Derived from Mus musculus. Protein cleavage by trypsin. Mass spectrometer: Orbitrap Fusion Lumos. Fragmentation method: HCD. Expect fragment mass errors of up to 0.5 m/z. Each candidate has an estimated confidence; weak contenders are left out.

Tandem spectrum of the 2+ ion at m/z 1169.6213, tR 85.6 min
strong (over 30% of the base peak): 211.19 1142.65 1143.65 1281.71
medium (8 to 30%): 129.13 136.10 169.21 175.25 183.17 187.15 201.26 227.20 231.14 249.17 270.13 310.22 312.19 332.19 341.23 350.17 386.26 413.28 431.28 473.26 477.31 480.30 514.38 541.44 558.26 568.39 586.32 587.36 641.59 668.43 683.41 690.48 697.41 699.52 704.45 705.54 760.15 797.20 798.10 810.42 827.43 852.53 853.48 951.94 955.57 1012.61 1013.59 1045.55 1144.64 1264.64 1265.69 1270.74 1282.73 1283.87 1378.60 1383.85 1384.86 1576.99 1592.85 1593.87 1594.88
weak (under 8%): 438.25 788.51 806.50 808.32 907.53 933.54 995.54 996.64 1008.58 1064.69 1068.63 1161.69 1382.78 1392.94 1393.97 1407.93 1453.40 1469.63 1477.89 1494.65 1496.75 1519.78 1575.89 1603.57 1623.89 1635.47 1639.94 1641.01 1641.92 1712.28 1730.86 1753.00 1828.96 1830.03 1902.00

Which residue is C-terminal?
Arginine (R)

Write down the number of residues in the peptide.
Number of residues: 21.

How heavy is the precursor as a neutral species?
2337.228 Da, i.e. (m/z − 1.00728) × 2.

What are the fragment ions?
{"175.25": "y1", "183.17": "b2-18", "201.26": "b2", "386.26": "b4", "558.26": "a6", "568.39": "b6-18", "586.32": "b6", "587.36": "b6+i", "699.52": "b7", "704.45": "y6", "705.54": "y6+i", "810.42": "b8-17", "827.43": "b8", "955.57": "b9", "1045.55": "y9", "1068.63": "b10", "1142.65": "y10", "1143.65": "y10+i", "1270.74": "y11", "1383.85": "y12", "1384.86": "y12+i", "1519.78": "b14", "1639.94": "y14", "1641.01": "y14+i", "1753.00": "y15"}

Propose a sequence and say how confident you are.
ISGQEAIQQLQPPEDGLFLVR, 99%

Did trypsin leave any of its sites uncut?
No, none.

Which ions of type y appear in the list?
y1, y6, y9, y10, y11, y12, y14 and y15.

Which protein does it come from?
Megakaryocyte-associated tyrosine-protein kinase (Matk, P41242), residues 125 to 145 (other genes whose proteins hold it: 1).

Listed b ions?
b2, b4, b6, b7, b8, b9, b10 and b14.